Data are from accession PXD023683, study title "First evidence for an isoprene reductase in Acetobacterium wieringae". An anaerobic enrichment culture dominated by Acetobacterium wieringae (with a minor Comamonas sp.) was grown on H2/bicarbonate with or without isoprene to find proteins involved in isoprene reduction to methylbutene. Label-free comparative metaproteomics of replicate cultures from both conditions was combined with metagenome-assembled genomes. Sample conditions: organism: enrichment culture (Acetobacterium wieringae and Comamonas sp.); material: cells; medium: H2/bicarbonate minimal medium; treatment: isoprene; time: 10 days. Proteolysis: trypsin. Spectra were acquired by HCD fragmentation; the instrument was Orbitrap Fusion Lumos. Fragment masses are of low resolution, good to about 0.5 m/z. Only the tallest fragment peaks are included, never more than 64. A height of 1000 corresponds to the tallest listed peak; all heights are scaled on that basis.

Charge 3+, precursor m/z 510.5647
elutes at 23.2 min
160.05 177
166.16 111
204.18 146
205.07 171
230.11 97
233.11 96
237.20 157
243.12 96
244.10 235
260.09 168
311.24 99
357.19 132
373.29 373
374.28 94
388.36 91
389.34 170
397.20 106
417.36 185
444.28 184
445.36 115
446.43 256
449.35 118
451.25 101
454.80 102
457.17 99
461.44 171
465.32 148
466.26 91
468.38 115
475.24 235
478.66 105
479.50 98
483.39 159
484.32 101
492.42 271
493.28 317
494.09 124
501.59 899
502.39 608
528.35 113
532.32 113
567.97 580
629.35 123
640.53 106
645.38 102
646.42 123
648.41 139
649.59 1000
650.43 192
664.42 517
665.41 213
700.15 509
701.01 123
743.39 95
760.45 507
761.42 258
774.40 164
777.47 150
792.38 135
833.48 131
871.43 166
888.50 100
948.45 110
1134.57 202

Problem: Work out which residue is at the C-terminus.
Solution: Residue: lysine (K).

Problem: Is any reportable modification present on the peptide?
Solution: The answer is no.

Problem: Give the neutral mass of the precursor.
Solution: Take the m/z, subtract 1.00728, multiply what remains by 3, and you get 1528.672 Da.

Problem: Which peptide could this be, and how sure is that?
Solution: MTYGEDGKEEGSVK (secure, 99%)

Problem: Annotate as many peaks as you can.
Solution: y6 at 648.41, y8 at 833.48, y8^2+ at 417.36, y9 at 948.45, y11 at 1134.57, y11^2+ at 567.97, y12^2+ at 649.59, y13^2+ at 700.15, b2 at 233.11, a2 at 205.07

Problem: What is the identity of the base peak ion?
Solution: m/z 649.59 corresponds to y12^2+, i.e. the last 12 residues (YGEDGKEEGSVK), charge 2+.

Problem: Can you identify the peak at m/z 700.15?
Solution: The signal at m/z 700.15 is annotated y13^2+: the last 13 residues (TYGEDGKEEGSVK), charge 2+.

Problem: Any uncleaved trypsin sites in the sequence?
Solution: Number missed: 1, directly after K8.